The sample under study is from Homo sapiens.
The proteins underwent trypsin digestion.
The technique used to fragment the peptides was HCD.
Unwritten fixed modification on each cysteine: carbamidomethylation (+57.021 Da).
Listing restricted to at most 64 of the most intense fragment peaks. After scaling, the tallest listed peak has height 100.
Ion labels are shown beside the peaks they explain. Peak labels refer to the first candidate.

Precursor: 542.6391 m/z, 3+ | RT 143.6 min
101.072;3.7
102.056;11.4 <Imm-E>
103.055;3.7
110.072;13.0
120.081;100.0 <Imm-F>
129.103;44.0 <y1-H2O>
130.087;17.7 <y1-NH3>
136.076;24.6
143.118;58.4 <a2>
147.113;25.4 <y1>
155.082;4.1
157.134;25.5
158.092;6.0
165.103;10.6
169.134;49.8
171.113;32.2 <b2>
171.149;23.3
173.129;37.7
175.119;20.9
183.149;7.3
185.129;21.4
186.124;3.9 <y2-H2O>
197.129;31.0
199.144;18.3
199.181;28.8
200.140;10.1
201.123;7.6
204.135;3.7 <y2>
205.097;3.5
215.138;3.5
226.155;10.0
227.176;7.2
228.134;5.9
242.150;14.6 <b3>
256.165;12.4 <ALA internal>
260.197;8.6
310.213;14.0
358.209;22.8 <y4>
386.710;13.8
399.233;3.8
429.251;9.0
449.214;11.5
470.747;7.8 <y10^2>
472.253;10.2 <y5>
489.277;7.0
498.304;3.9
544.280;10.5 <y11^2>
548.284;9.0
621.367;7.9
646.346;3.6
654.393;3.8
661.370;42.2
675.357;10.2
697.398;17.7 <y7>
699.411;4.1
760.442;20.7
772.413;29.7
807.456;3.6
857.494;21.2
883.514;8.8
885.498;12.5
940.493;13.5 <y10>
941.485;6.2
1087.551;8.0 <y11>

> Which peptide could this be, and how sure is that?
GLALALFGGEPKNPGGK
ID confidence: very strong

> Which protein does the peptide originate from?
DNA replication licensing factor MCM2 (MCM2, P49736), residues 494 to 510.

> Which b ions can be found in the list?
b2 and b3.

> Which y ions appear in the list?
y1, y2, y4, y5, y7, y10 and y11.

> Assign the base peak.
The peak at m/z 120.081 is Imm-F: the immonium ion of phenylalanine.